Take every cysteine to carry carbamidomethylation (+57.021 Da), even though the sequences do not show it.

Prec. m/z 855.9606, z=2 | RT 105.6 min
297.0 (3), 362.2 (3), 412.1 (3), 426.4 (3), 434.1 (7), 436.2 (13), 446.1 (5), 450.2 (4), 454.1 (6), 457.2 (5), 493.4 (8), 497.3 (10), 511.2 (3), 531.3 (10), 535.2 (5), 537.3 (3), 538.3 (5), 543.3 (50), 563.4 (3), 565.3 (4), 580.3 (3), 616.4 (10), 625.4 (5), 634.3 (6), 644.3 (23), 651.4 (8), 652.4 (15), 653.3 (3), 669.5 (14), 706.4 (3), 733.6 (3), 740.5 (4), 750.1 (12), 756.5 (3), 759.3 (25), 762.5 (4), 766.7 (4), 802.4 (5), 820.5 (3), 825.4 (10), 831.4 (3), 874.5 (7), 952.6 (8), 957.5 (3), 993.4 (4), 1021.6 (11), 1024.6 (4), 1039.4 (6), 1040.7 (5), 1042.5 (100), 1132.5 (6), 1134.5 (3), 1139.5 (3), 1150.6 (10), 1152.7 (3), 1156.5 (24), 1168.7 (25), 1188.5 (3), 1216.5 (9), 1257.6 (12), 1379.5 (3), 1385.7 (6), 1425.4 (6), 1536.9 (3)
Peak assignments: y4 = 446.1, y5 +P = 543.3, y7 +SQ(deam) = 759.3, y8 +D = 874.5, y10 +PA = 1042.5, y11 +N = 1156.5, y12 +T = 1257.6, y14 +GA = 1385.7, y15^2+ +L = 750.1, b5 = 454.1, b7 +TN = 669.5, b10 +PAD = 952.6, b11 +S = 1039.4, b12 +Q(deam) = 1168.7, b16 = 1536.9, y10-H2O = 1024.6, y11-NH3 = 1139.5, b5-H2O = 436.2, b6-H2O = 537.3, b7-H2O = 651.4, b7-NH3 = 652.4, b9-NH3 = 820.5, b11-H2O = 1021.6, b12-H2O = 1150.6, a5 = 426.4, b7-NH3 M+1 = 653.3
Match: VLLGATNPADSQ(deam)PGTIR, 0.98
Mods: deamidation on Q12 | Chemical formula: C73H123N21O26 | Precursor mass error: +6.9 ppm | Intensity explained: 65% | Cleavages seen: 11 of 16 | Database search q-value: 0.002 | Protein match: Nucleoside diphosphate kinase (CGC20_34850, A0A3S7X5X3) | Position in protein: 88-104 | Protein's organism: Leishmania donovani

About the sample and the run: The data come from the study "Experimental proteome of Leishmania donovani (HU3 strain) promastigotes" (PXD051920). Species: Leishmania donovani. Sample conditions: strain: HU3; material: promastigote cells; time: mid-logarithmic growth phase; medium: RPMI with 10% fetal bovine serum and hemin. Proteins were digested with trypsin. Mass spectrometer used: LTQ Orbitrap Velos. Fragment m/z values are accurate only to about 0.5.